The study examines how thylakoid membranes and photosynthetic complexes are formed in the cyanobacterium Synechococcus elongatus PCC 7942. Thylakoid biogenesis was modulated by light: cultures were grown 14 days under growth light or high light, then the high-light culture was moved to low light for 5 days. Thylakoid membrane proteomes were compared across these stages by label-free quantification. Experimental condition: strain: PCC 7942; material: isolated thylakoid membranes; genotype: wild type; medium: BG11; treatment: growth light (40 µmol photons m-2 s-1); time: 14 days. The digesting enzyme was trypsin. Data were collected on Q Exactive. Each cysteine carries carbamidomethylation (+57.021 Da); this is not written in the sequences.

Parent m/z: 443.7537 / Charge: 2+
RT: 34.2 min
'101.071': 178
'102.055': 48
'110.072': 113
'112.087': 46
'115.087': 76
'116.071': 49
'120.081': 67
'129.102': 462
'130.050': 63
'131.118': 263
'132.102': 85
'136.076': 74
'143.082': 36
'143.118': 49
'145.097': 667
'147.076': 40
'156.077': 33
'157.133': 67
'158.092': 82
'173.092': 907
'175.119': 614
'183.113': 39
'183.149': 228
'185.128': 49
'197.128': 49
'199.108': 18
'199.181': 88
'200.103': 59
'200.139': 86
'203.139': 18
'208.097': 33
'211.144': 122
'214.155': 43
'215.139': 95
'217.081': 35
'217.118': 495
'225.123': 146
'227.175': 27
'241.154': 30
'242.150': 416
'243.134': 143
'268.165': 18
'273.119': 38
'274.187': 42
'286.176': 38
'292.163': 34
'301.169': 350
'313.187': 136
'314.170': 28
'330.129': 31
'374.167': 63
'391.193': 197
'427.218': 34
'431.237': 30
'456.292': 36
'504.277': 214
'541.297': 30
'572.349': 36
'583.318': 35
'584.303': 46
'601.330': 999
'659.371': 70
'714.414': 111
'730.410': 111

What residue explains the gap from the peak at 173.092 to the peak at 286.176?
The residue mass of leucine or isoleucine (L/I) is 113.084, which matches the gap of 113.084.

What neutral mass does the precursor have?
Using (m/z − 1.00728) × 2, the mass is 885.493 Da.

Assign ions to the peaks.
112.087 is imm. R-NH3, 145.097 is a2, 157.133 is int AL-CO, 158.092 is y1-NH3, 173.092 is b2, 175.119 is y1, 183.149 is int LP-CO, 185.128 is int AL, 197.128 is int LT-H2O, 211.144 is int LP, 215.139 is int LT, 217.081 is int TD, 268.165 is b3-H2O, 273.119 is y2-NH3, 286.176 is b3, 292.163 is y5-H2O²⁺, 301.169 is y5²⁺, 374.167 is y3-NH3, 391.193 is y3, 427.218 is int PLTD, 504.277 is y4, 583.318 is y5-H2O, 584.303 is y5-NH3, 601.330 is y5, 714.414 is y6

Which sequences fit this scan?
TALPLTDR (very strong)

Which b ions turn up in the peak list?
b2 and b3.

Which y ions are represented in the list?
y1, y3, y4, y5 and y6.

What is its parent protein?
3-oxoacyl-[acyl-carrier-protein] reductase (Synpcc7942_0684, Q31QF3), residues 2 to 9.